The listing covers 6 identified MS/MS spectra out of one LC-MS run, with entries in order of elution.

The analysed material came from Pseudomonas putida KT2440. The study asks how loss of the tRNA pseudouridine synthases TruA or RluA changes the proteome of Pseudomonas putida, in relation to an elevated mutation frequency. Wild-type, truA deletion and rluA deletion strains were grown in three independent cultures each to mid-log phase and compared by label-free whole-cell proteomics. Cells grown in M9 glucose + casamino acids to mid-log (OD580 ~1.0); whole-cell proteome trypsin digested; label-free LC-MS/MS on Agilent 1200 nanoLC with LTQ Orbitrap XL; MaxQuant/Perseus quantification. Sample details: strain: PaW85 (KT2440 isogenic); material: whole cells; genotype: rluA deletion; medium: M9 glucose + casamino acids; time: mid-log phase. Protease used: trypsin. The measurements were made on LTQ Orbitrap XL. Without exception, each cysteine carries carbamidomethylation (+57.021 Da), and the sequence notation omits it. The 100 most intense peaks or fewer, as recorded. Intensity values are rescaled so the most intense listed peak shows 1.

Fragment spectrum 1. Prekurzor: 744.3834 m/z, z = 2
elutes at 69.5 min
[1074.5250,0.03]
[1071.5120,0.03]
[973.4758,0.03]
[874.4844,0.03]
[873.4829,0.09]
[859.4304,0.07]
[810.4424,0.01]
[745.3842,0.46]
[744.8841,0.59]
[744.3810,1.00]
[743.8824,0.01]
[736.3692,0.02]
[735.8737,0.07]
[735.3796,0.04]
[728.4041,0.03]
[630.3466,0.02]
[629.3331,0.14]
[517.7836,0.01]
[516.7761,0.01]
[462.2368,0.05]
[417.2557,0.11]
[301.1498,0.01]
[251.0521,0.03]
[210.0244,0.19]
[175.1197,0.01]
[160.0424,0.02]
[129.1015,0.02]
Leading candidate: KGDLTNMVPDGKGR (high)
Modified residues: none
Share of listed intensity explained: 81%
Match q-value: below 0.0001
Precursor neutral mass: 1486.752 Da
What each peak is:
744.3810,parent²⁺
744.8841,parent²⁺+i
745.3842,parent²⁺+2i
417.2557,y4
859.4304,b8
735.8737,parent-NH3²⁺
735.3796,parent-H2O²⁺
1071.5120,b10
1074.5250,y10
973.4758,y9
728.4041,y7
736.3692,parent-NH3²⁺+i
301.1498,b3
175.1197,y1

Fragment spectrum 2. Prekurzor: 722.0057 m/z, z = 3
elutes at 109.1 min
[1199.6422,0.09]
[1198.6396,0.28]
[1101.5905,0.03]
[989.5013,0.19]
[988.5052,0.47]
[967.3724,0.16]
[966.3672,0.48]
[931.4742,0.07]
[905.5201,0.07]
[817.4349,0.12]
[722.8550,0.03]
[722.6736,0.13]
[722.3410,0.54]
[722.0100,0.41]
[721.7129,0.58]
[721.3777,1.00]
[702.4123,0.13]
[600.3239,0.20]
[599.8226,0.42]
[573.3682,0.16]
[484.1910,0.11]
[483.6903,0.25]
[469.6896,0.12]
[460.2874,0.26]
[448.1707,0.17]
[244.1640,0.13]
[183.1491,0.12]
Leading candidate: (pyro)-QGKEDCHGAPLGNDEIALTR (fairly high)
Modified residues: cyclisation to pyroglutamate on the N-terminus
Share of listed intensity explained: 70%
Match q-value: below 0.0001
Precursor neutral mass: 2162.995 Da
What each peak is:
722.3410,parent³⁺+i
966.3672,b9
988.5052,y9
599.8226,y11²⁺
722.0100,parent³⁺
1198.6396,y11
460.2874,y4
483.6903,b9²⁺
600.3239,y11²⁺+i
989.5013,y9+i
448.1707,b8²⁺
967.3724,b9+i
573.3682,y5
722.6736,parent³⁺+2i
702.4123,y6
817.4349,y7
484.1910,b9²⁺+i
1199.6422,y11+i
931.4742,y8
1101.5905,y10

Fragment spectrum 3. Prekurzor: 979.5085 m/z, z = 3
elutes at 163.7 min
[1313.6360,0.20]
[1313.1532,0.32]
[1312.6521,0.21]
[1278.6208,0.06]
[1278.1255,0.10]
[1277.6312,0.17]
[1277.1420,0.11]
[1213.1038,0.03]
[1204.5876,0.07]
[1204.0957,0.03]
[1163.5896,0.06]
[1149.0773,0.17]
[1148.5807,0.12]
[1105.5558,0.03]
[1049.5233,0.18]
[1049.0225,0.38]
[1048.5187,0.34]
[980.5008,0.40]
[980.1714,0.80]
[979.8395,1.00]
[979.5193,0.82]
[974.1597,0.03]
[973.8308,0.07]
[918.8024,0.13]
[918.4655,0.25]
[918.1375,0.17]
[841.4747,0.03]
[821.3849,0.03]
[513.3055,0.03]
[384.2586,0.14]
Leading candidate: ALKAEQSLPVFIHSHDTAGLAAMCQLK (fairly high)
Modified residues: only the fixed ones
Share of listed intensity explained: 44%
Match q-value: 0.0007
Precursor neutral mass: 2935.504 Da
What each peak is:
1049.0225,y19²⁺+i
1048.5187,y19²⁺
1313.1532,y24²⁺+i
918.4655,y25³⁺+i
1312.6521,y24²⁺
1049.5233,y19²⁺+2i
1149.0773,y21²⁺+i
918.1375,y25³⁺
384.2586,b4
918.8024,y25³⁺+2i
1148.5807,y21²⁺
1277.1420,y23²⁺
1204.5876,y22-NH3²⁺+i
973.8308,parent-NH3³⁺
1163.5896,y11
1204.0957,y22-NH3²⁺
974.1597,parent-NH3³⁺+i
841.4747,b8
513.3055,b5
821.3849,y7

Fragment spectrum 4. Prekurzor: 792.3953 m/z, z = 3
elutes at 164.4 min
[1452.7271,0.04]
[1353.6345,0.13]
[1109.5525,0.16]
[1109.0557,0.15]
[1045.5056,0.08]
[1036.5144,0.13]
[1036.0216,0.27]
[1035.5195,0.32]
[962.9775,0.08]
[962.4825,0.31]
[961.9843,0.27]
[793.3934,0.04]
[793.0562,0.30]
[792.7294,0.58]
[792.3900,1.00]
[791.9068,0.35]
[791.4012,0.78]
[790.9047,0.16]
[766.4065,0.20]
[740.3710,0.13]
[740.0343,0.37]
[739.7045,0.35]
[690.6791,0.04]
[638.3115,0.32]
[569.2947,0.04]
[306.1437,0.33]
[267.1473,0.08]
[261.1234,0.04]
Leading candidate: SAFFDQVKVTDEELKAQYEK (fairly high)
Modified residues: none
Share of listed intensity explained: 72%
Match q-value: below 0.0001
Precursor neutral mass: 2374.164 Da
What each peak is:
792.3900,parent³⁺
792.7294,parent³⁺+i
740.0343,y18³⁺+i
739.7045,y18³⁺
306.1437,b3
1035.5195,y17²⁺
638.3115,y5
962.4825,y16²⁺+i
961.9843,y16²⁺
1036.0216,y17²⁺+i
766.4065,y6
1109.5525,y18²⁺+i
1109.0557,y18²⁺
1036.5144,y17²⁺+2i
740.3710,y18³⁺+2i
962.9775,y16²⁺+2i
1452.7271,y12
690.6791,y17³⁺
569.2947,y9²⁺

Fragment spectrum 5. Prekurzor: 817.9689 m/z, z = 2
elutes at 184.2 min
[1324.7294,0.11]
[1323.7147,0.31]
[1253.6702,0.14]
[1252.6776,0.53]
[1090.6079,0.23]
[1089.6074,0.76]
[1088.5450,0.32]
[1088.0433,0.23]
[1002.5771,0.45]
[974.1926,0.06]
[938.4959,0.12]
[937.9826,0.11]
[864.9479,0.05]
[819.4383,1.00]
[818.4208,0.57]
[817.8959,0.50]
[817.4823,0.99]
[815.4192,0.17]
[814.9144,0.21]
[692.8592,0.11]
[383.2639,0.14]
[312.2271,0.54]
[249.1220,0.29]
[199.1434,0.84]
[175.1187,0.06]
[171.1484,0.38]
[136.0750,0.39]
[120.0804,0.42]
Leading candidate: VVLAYSGGLDTSVILK (fairly high)
Modified residues: none
Share of listed intensity explained: 48%
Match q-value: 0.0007
Precursor neutral mass: 1633.923 Da
What each peak is:
199.1434,b2
1089.6074,y11
312.2271,b3
1252.6776,y12
1002.5771,y10
136.0750,imm. Y
171.1484,a2
1323.7147,y13
1090.6079,y11+i
1253.6702,y12+i
383.2639,b4
1324.7294,y13+i

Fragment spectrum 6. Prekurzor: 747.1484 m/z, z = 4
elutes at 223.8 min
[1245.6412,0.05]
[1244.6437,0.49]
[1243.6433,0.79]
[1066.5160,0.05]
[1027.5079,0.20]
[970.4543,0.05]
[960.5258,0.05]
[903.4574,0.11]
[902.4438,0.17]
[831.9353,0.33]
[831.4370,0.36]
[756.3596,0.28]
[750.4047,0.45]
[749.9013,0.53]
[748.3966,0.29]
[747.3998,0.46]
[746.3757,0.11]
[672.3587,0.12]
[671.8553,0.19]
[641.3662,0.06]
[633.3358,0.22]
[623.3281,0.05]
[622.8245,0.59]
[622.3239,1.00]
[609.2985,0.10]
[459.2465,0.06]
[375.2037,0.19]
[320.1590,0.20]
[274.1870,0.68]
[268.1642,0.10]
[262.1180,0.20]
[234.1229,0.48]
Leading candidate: LAPVAPLYAADELYGVVPADAKQPFDVR (fairly high)
Modified residues: none
Share of listed intensity explained: 69%
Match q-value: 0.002
Precursor neutral mass: 2984.564 Da
What each peak is:
622.3239,y11²⁺
1243.6433,y11
274.1870,y2
622.8245,y11²⁺+i
749.9013,y14²⁺
1244.6437,y11+i
750.4047,y14²⁺+i
831.4370,y15²⁺
831.9353,y15²⁺+i
633.3358,y5
320.1590,YGV internal
671.8553,y12²⁺
672.3587,y12²⁺+i
268.1642,APV internal
641.3662,PVAPLY internal
623.3281,y11²⁺+2i
1245.6412,y11+2i
960.5258,y8